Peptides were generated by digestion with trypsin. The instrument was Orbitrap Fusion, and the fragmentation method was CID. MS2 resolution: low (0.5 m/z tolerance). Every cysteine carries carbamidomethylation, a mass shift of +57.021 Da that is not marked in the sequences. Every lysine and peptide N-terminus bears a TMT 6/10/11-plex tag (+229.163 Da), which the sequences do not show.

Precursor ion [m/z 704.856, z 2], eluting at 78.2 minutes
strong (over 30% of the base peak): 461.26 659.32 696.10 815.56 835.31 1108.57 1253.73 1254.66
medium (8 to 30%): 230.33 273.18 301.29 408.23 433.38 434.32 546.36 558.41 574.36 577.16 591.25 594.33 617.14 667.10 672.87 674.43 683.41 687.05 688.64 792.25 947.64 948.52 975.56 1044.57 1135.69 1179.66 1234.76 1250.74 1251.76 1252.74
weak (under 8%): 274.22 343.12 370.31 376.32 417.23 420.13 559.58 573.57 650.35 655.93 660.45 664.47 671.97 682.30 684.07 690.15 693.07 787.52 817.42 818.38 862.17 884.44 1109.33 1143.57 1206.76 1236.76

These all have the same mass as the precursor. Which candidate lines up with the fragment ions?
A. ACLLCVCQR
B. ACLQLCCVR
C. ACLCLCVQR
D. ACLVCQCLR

Choose B, ACLQLCCVR. How many b and y ions match? 8 for A, 13 for B, 7 for C and 7 for D.

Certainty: 0.99
Ion assignments: 273.18 a1 | 274.22 y2 | 301.29 b1 | 417.23 y3-NH3 | 433.38 a2 | 434.32 y3 | 461.26 b2 | 546.36 a3 | 574.36 b3 | 594.33 y4 | 674.43 a4 | 696.10 p-H2O++ | 787.52 a5 | 815.56 b5 | 817.42 y6-H2O | 818.38 y6-NH3 | 835.31 y6 | 948.52 y7 | 975.56 b6 | 1108.57 y8 | 1135.69 b7 | 1206.76 a8 | 1234.76 b8